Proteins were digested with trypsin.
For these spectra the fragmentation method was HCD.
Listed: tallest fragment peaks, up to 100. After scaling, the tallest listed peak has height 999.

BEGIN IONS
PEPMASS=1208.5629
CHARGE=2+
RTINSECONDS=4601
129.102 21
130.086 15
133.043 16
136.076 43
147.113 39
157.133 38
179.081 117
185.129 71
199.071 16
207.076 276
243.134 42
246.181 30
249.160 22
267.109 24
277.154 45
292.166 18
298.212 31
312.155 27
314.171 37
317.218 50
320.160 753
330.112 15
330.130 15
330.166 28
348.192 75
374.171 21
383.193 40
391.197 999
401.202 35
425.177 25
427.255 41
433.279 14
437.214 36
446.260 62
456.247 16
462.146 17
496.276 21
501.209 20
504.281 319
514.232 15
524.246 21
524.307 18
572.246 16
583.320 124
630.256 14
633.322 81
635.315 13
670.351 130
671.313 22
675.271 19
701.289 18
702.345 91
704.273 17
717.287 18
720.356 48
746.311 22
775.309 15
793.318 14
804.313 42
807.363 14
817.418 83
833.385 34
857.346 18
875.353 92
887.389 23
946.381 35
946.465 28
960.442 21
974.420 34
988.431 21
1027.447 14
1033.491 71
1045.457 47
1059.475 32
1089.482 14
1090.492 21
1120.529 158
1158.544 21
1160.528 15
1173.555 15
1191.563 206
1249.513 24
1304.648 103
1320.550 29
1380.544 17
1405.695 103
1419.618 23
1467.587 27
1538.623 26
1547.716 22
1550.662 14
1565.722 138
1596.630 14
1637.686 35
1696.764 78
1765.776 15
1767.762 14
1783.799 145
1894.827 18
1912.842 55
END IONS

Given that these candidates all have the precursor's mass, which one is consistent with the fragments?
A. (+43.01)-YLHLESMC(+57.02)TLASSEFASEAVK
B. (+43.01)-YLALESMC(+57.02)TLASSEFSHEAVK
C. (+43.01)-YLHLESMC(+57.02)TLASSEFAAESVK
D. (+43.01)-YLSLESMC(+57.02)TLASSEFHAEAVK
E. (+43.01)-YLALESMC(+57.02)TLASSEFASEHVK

Answer: B ((+43.01)-YLALESMC(+57.02)TLASSEFSHEAVK).

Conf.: very high
Peak assignments: 391.197 (b3), 320.160 (b2), 504.281 (b4), 207.076 (b1), 1191.563 (y11), 1120.529 (y10), 1783.799 (y16), 1565.722 (y14), 670.351 (y6), 583.320 (y5), 179.081 (a1), 1304.648 (y12), 1405.695 (y13), 702.345 (b6-18), 817.418 (y7), 633.322 (b5), 1696.764 (y15), 1033.491 (y9), 185.129 (internal LA), 446.260 (y4), 1912.842 (y17), 317.218 (y3), 720.356 (b6), 136.076 (imm Y), 243.134 (internal LE), 427.255 (internal LALE), 147.113 (y1), 157.133 (internal LA-28), 314.171 (internal ALE), 437.214 (internal HEAV), 401.202 (internal ALES), 833.385 (b7-18), 298.212 (internal LAL), 246.181 (y2), 330.166 (internal LES), 946.465 (y8), 312.155 (internal LES-18), 425.177 (internal SHEA), 267.109 (internal HE), 1547.716 (y14-18), 129.102 (y1-18), 501.209 (internal EFSH), 292.166 (a2), 1894.827 (y17-18), 133.043 (imm C(cam)), 130.086 (y1-17), 1765.776 (y16-18), 1173.555 (y11-18)